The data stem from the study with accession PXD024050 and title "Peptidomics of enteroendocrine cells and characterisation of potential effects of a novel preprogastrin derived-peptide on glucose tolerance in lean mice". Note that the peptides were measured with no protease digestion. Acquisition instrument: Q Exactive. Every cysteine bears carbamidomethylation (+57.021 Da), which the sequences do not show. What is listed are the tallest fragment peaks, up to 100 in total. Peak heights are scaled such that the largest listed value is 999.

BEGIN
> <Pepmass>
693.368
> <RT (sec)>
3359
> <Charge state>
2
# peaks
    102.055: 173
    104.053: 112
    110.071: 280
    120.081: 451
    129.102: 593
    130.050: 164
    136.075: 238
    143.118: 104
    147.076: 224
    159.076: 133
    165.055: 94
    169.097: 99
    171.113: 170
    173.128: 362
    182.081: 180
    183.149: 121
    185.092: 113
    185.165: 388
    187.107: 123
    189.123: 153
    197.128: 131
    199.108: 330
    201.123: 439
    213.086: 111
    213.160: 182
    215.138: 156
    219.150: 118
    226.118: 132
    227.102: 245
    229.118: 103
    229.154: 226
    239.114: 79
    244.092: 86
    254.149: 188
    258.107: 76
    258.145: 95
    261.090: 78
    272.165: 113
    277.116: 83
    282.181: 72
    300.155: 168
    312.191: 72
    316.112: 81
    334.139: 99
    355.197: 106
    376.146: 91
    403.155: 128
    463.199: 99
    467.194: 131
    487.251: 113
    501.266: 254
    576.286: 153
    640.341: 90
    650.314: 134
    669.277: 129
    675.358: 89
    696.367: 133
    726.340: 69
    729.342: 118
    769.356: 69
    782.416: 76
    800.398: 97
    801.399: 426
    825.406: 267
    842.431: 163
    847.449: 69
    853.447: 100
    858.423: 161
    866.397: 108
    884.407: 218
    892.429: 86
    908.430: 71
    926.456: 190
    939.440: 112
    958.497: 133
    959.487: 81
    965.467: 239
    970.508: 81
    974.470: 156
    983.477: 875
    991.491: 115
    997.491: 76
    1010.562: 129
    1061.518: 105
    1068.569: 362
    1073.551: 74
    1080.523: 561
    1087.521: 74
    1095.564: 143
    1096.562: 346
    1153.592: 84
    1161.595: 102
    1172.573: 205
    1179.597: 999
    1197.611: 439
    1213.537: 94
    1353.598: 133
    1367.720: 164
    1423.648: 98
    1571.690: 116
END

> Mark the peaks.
{"b11-H2O": 1179.60, "b9": 983.48, "b11": 1197.61, "y8-H2O": 801.40, "a10": 1068.57, "b10": 1096.56, "b7": 825.41, "b9-H2O": 965.47, "y11-NH3": 1172.57, "b8": 926.46, "imm. E": 102.06, "y2-H2O": 171.11, "y2": 189.12, "b6": 696.37, "b2": 197.13, "internal PRDVEE": 726.34}

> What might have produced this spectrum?
VPRDVEETGITVA, 99%

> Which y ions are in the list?
y2.

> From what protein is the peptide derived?
Zinc finger CCCH domain-containing protein 15 (Zc3h15, Q3TIV5), residues 338 to 350.

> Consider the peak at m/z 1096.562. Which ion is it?
What appears at m/z 1096.562 is b10, namely the first 10 residues (VPRDVEETGI), charge 1+.

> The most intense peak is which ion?
m/z 1179.597 corresponds to b11-H2O, i.e. the first 11 residues (VPRDVEETGIT), charge 1+ after loss of water.